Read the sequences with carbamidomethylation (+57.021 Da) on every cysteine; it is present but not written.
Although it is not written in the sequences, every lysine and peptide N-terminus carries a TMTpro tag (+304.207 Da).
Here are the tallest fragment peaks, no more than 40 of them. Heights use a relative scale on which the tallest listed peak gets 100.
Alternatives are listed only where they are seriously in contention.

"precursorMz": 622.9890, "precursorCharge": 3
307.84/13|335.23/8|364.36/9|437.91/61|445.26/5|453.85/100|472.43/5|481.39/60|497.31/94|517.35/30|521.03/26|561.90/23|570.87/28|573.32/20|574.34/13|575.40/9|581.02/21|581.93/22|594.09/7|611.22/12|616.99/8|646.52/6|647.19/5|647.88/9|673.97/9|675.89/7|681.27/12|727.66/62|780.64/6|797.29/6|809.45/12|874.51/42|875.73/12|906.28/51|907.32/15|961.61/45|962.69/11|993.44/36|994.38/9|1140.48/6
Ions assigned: 335.23 is y2 +CR; 681.27 is y5 +CGE; 809.45 is y6 +Q; 906.28 is y7 +P; 453.85 is y7++; 993.44 is y8 +S; 497.31 is y8++; 1140.48 is y9 +F; 570.87 is y9++; 675.89 is y11++ +PL; 517.35 is b2 +VI; 307.84 is b3++ +P; 727.66 is b4 +L; 364.36 is b4++; 874.51 is b5 +F; 437.91 is b5++; 961.61 is b6 +S; 481.39 is b6++; 594.09 is b8++ +PQ; 673.97 is b9++ +C; 561.90 is y9-H2O++; 472.43 is b6-H2O++; 521.03 is y4 or b7-H2O++; 616.99 is p-H2O+++; 907.32 is y7 13C; 962.69 is b6 13C; 994.38 is y8 13C
Putative IDs:
  VIPLFSPQCGECR: 99%
PTMs: only the fixed ones
Chemical formula: C75[13C]7H132N20[15N]2O23S2
Calculated monoisotopic mass: 1865.9453 Da
Error: -0.1 ppm
Intensity explained: 84%
Bonds covered: 9 of 12
Order not fixed by the main ion series: V1-I2, G10-E11, C12-R13

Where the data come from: This sample is of Mus musculus origin. A TMTpro 16-plex reference sample built from liver proteomes of eight genetically divergent mouse strains serves as a standard to measure reporter-ion interference, using peptides carrying strain-specific missense variants. The same mixed standard was injected in triplicate with three acquisition methods (high-resolution MS2, SPS-MS3, real-time-search MS3), each with and without FAIMS ion mobility. Experimental condition: material: liver; mixed channels: liver from 8 mouse strains (129S1/SvImJ, A/J, C57BL/6J, CAST/EiJ, NOD/ShiLtJ, NZO/HlLtJ, PWK/PhJ, WSB/EiJ). The enzyme used for digestion was trypsin. Instrument: Orbitrap Eclipse (fragmentation by CID). Expect fragment mass errors of up to 0.5 m/z.